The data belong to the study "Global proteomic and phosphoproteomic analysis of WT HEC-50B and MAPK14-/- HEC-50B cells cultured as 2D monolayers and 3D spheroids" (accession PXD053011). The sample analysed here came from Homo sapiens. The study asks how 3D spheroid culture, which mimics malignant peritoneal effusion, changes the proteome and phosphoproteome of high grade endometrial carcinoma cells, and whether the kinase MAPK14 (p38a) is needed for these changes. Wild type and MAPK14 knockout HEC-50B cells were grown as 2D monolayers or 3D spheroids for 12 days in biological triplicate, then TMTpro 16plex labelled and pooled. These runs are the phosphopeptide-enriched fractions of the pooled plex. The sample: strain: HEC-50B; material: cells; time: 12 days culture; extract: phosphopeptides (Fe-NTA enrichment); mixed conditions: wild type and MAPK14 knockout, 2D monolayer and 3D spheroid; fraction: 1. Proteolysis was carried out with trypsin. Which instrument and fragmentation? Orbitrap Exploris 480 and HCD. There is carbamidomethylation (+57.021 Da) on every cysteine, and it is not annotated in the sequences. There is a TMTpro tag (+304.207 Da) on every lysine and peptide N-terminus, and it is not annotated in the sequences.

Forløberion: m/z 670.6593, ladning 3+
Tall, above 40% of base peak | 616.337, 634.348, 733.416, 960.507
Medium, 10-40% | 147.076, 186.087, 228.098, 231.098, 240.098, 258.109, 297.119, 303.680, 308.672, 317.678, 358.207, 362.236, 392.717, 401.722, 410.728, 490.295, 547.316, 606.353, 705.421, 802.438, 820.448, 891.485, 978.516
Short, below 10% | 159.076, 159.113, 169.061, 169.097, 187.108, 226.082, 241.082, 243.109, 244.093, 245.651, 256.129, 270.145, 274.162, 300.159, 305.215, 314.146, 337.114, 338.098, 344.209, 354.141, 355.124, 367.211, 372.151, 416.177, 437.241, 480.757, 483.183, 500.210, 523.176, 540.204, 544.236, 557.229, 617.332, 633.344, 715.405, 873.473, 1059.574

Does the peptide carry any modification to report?
Modifications to report: none.

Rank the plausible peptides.
1) GQGSVSASVTEGQQNEQ (almost certain, 99%)

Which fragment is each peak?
[(147.08, "y1"), (362.24, "b1"), (490.30, "b2"), (547.32, "b3"), (634.35, "b4"), (733.42, "b5"), (820.45, "b6"), (891.49, "b7"), (978.52, "b8"), (258.11, "y2-H2O"), (372.15, "y3-H2O"), (500.21, "y4-H2O"), (616.34, "b4-H2O"), (715.41, "b5-H2O"), (802.44, "b6-H2O"), (873.47, "b7-H2O"), (960.51, "b8-H2O"), (1059.57, "b9-H2O"), (606.35, "a4"), (705.42, "a5"), (159.08, "internal SA"), (159.11, "internal SV-CO"), (169.10, "internal SV-H2O"), (186.09, "internal QG"), (187.11, "internal SV"), (226.08, "internal NE-H2O"), (231.10, "internal TE"), (243.11, "internal QN"), (244.09, "internal NE"), (314.15, "internal GQQ"), (416.18, "internal TEGQ"), (305.22, "whole tag")]

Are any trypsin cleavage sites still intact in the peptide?
No site was missed.

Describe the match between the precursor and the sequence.
By calculation the m/z is 670.6614, which means an error of -3.1 ppm.

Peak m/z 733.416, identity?
m/z 733.416 is b5: the first 5 residues (GQGSV), charge 1+.

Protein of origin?
Protein SEC13 homolog (SEC13, P55735), residues 306 to 322.